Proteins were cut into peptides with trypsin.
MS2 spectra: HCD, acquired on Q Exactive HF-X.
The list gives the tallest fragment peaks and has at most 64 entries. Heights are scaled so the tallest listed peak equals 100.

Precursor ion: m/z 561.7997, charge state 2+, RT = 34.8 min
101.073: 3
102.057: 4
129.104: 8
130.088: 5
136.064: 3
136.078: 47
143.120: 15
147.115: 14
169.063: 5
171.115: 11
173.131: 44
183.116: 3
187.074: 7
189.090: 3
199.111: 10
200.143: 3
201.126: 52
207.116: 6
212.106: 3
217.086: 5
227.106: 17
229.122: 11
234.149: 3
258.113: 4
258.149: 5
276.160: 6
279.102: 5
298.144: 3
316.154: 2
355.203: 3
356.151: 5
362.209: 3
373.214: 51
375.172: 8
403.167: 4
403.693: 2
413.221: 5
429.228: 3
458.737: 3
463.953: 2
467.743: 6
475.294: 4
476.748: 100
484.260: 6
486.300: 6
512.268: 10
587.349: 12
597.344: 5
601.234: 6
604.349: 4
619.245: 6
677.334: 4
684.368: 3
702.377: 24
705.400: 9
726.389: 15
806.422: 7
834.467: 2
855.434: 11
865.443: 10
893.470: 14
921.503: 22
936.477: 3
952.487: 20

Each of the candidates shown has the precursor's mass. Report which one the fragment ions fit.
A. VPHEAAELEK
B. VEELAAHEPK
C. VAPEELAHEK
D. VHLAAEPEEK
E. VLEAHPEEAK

Candidate C, VAPEELAHEK. Matches (b and y ions) = 3 for A, 4 for B, 11 for C, 4 for D and 2 for E.

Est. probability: 99%
Identified fragments: 476.748 [y8^2], 952.487 [y8], 143.120 [a2], 726.389 [y6], 147.115 [y1], 855.434 [y7], 171.115 [b2], 512.268 [y9^2], 129.104 [y1-H2O], 276.160 [y2], 467.743 [y8-H2O^2], 484.260 [y4], 413.221 [y3], 130.088 [y1-NH3], 597.344 [y5], 356.151 [int. PEE], 258.149 [y2-H2O], 677.334 [int. PEELAH], 102.057 [imm(E)], 298.144 [int. APE]